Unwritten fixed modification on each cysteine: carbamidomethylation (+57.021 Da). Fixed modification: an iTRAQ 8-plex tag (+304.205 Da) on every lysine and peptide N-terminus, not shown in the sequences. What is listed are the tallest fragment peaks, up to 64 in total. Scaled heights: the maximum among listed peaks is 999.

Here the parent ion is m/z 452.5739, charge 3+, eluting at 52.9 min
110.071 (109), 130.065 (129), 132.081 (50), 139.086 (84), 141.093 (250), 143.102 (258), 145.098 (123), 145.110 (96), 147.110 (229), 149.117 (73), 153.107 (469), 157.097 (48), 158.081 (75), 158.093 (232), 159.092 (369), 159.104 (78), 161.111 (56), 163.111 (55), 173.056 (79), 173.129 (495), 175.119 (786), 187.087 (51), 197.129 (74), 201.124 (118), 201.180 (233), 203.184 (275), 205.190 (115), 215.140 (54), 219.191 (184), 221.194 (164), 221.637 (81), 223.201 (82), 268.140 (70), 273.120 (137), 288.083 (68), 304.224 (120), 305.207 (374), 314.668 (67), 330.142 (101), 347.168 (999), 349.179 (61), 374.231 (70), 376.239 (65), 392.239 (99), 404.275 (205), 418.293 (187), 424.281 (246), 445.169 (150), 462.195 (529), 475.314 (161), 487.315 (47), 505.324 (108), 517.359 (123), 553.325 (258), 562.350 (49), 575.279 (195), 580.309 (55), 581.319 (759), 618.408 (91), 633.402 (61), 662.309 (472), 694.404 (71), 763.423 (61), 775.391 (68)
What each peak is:
| m/z | ion |
|---|---|
| 158.09 | y1-NH3 |
| 173.06 | int(DG) |
| 173.13 | int(IS-CO) |
| 175.12 | y1 |
| 201.12 | int(IS) |
| 273.12 | y2-NH3 |
| 288.08 | int(DGD) |
| 330.14 | y3-NH3 |
| 347.17 | y3 |
| 424.28 | a1 |
| 445.17 | y4-NH3 |
| 462.20 | y4 |
| 553.33 | a2 |
| 575.28 | y5 |
| 581.32 | b2 |
| 662.31 | y6 |
| 694.40 | b3 |
| 763.42 | b4-H2O |
| 775.39 | y7 |
Match: FEISIDGDR
Match confidence: firm, 99%
Mods: only the fixed ones
Calculated monoisotopic mass: 1354.7035 Da
Error: -2.7 ppm
Share of listed intensity explained: 50%
From protein: Titin (A0A480SN35)
Organism: Sus scrofa
Neutral mass: 1354.700 Da

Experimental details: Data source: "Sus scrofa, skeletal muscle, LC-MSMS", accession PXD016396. Taxon: Sus scrofa domesticus. Conditions of this sample: run type: fraction series; strain: Duroc x Landrace x Large White crossbred; material: longissimus dorsi skeletal muscle; multiplexed diets: control (1.31% lysine), lysine deficiency (0.83% lysine), lysine rescue, pooled reference; fraction: 10. The digesting enzyme was trypsin. MS/MS on Orbitrap Fusion, fragmentation by HCD.